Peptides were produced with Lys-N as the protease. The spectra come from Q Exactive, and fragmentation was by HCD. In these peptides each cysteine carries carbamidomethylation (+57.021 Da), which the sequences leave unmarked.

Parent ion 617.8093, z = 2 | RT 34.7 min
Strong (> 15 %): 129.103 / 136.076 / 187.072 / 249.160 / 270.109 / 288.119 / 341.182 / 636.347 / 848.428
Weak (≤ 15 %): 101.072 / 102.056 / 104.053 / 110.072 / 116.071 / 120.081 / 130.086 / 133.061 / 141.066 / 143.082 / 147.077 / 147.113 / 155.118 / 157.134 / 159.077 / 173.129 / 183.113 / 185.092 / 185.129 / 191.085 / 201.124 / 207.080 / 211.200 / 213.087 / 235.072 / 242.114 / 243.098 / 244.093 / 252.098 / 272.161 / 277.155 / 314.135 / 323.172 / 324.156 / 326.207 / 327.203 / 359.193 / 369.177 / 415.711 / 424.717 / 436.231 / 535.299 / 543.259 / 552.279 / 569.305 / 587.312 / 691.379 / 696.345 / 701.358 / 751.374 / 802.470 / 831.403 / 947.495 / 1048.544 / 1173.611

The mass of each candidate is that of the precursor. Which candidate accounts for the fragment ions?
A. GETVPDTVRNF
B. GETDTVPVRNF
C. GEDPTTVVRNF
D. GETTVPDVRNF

A, sequence GETVPDTVRNF.

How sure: 0.99
Peak identities:
436.231  y3
535.299  y4
636.347  y5
751.374  y6
848.428  y7
424.717  y7^2
947.495  y8
1048.544  y9
187.072  b2
288.119  b3
831.403  y7-NH3
415.711  y7-H2O^2
270.109  b3-H2O
369.177  b4-H2O
159.077  a2
173.129  TV-CO internal
183.113  TV-H2O internal
185.092  PD-CO internal
201.124  TV internal
213.087  PD internal
314.135  PDT internal
569.305  PDTVR internal
102.056  imm E
120.081  imm F